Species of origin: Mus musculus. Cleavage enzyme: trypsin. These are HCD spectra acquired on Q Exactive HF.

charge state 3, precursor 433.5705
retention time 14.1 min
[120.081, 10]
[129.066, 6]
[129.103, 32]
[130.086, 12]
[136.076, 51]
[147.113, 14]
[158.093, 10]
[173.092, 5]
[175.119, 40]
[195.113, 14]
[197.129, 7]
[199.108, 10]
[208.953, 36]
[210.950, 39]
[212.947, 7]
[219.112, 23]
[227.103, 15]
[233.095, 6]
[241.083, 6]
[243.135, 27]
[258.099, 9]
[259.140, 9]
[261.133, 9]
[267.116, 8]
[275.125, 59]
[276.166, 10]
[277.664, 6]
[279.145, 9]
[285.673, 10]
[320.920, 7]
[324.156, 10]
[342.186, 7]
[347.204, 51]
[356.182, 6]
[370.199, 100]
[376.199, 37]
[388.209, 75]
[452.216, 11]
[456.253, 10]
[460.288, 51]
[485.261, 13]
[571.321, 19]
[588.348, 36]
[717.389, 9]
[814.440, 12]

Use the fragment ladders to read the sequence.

The neutral mass of the precursor (m/z 433.5705, 3+) is 1297.690 Da.

y-ion ladder, read starting at the C-terminus, from H2O plus a proton (19.018):
y1 175.119: +156.101 = R
y2 276.166: +101.047 = T
y3 347.204: +71.038 = A
y4 460.288: +113.084 = L/I
y5 588.348: +128.060 = Q
y6 717.389: +129.041 = E
y7 814.440: +97.051 = P
End of the y ladder to MH+: 484.26 = residues left unassigned

b ladder from the N-terminus, baseline proton = 1.007:
b2 275.125: +274.118 = perhaps H + H
b3 388.209: +113.084 = L/I
b4 485.261: +97.052 = P

That gives {274.118}LPPEQLATR; these steps do not settle the rest. I and L are not distinguished.

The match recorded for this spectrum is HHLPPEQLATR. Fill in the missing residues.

- HH: calculated 274.118, observed 274.118
Whole peptide: calculated 1297.689 Da, measured 1297.690.

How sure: 99%
Ion assignments:
m/z 158.093: y1-NH3
m/z 173.092: internal-AT
m/z 175.119: y1
m/z 195.113: internal-PP
m/z 199.108: internal-PE-CO
m/z 227.103: internal-PE
m/z 243.135: b4²⁺
m/z 259.140: y2-NH3
m/z 275.125: b2
m/z 276.166: y2
m/z 285.673: y5-H2O²⁺
m/z 324.156: internal-PPE
m/z 347.204: y3
m/z 356.182: b6²⁺
m/z 370.199: b3-H2O
m/z 388.209: b3
m/z 452.216: internal-PPEQ
m/z 456.253: y8²⁺
m/z 460.288: y4
m/z 485.261: b4
m/z 571.321: y5-NH3
m/z 588.348: y5
m/z 717.389: y6
m/z 814.440: y7